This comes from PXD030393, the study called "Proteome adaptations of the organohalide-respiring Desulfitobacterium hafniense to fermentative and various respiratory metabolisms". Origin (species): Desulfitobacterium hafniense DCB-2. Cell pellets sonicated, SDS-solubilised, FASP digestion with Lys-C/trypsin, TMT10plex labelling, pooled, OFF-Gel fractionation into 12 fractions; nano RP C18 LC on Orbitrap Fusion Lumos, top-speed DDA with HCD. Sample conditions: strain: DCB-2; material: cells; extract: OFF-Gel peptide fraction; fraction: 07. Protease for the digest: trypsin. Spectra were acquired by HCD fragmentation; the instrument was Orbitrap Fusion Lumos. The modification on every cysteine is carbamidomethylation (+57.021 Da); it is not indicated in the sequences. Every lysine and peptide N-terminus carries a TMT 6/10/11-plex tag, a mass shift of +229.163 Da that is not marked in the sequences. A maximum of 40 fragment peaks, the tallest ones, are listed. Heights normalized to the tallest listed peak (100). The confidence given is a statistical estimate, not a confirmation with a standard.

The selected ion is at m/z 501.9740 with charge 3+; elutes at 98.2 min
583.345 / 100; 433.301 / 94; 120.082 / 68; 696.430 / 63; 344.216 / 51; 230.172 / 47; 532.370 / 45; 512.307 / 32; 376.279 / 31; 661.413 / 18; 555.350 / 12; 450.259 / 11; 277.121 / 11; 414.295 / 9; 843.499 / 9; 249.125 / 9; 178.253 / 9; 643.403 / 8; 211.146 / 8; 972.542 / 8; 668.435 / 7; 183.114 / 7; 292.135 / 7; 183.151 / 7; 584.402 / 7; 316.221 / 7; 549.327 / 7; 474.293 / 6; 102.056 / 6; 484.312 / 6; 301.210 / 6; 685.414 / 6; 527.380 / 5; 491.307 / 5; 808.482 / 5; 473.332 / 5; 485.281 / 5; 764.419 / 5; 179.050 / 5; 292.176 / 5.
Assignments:
ion	m/z
immonium E	102.056
immonium F	120.082
intact tag	230.172
internal-FE-CO	249.125
internal-FE	277.121
a1	316.221
b1	344.216
y1	376.279
y2	433.301
a3	484.312
b3	512.307
y3	532.370
a4	555.350
b4	583.345
y4-H2O	643.403
y4	661.413
a5	668.435
b5	696.430
y5	808.482
b6	843.499
b7	972.542
Candidates: {"NPAALFEVGK": 0.99}
Modifications: only the fixed ones; Monoisotopic mass: 1502.8863 Da; Precursor error: +9.2 ppm; Matched intensity: 84%; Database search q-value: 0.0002; Protein: Smf/DprA SLOG domain-containing protein (Dhaf_0674, B8FVV3); Protein positions: 50-59; Organism: Desulfitobacterium hafniense; Neutral mass: 1502.900 Da; Order taken from the database: P2-A3